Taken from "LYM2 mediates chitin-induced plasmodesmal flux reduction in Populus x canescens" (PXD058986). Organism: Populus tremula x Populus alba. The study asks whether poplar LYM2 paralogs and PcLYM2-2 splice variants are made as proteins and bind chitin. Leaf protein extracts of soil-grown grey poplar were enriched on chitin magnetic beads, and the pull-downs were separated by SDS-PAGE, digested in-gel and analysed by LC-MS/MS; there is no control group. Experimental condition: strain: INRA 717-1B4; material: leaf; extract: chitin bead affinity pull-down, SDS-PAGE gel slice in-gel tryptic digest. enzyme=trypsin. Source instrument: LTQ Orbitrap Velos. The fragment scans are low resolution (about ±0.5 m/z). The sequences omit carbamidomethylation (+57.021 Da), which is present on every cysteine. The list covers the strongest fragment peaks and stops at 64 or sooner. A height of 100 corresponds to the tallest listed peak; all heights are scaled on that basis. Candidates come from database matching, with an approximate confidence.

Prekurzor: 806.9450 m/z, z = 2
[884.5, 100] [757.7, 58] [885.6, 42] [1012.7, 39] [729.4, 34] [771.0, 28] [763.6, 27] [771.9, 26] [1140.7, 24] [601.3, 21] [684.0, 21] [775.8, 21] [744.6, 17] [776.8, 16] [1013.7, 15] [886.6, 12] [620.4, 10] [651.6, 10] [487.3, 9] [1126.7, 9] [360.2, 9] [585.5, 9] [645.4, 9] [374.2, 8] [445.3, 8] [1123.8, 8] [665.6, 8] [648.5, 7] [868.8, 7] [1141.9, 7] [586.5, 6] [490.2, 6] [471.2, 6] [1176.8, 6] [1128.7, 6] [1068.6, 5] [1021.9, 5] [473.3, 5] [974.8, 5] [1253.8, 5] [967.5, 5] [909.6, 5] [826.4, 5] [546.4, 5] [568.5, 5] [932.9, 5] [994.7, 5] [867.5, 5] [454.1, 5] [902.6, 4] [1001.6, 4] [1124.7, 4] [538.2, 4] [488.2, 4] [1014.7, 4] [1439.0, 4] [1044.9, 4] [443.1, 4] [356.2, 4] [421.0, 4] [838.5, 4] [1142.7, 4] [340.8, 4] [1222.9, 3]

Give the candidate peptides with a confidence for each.
VM[Oxidation]LLQQPSNVLAQR 99%

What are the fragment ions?
374.2 y3
487.3 y4
884.5 y8
1012.7 y9
1140.7 y10
1253.8 y11
684.0 y12(2+)
757.7 y13(2+)
360.2 b3
473.3 b4
601.3 b5
729.4 b6
826.4 b7
1126.7 b10
1439.0 b13
356.2 y3-H2O
568.5 y5-H2O
867.5 y8-NH3
994.7 y9-H2O
445.3 a4
885.6 y8 isotope
1013.7 y9 isotope
1141.9 y10 isotope

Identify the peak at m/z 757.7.
Identity of m/z 757.7: y13(2+) - the last 13 residues (MLLQQPSNVLAQR), charge 2+.